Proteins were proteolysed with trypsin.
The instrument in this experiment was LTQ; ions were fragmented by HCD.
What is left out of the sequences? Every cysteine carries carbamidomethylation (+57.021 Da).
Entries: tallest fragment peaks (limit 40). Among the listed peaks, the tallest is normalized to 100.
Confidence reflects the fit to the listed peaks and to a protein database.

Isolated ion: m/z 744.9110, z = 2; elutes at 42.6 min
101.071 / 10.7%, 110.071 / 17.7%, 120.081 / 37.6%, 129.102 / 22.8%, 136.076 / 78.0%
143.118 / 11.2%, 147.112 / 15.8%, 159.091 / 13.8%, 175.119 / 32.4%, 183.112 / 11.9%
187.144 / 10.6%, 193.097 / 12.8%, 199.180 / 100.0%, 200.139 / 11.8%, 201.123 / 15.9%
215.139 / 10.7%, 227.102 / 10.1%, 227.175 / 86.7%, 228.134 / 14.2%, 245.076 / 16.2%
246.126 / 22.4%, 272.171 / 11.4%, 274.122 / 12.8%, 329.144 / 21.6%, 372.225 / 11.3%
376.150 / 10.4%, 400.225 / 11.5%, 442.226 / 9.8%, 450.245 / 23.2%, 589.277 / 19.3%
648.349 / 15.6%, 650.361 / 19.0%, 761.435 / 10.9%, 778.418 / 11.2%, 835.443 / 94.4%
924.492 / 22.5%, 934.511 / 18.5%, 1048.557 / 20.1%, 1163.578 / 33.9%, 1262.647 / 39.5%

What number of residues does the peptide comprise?
13 residues long.

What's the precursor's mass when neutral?
Mass (neutral) 1487.807 Da, computed as (m/z − 1.00728) × 2.

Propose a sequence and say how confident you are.
#1 IIVDNVGQSIFQR | 0.99

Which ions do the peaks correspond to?
101.071 imm. Q; 120.081 imm. F; 175.119 y1; 183.112 internal-SI-H2O; 199.180 a2; 201.123 internal-SI; 227.175 b2; 329.144 internal-VDN; 442.226 internal-IVDN; 450.245 y3; 650.361 y5; 778.418 y6; 835.443 y7; 934.511 y8; 1048.557 y9; 1163.578 y10; 1262.647 y11

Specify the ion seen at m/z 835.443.
The peak at m/z 835.443 is the ion y7, which here means the last 7 residues (GQSIFQR), charge 1+.

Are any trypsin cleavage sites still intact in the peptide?
No missed cleavages.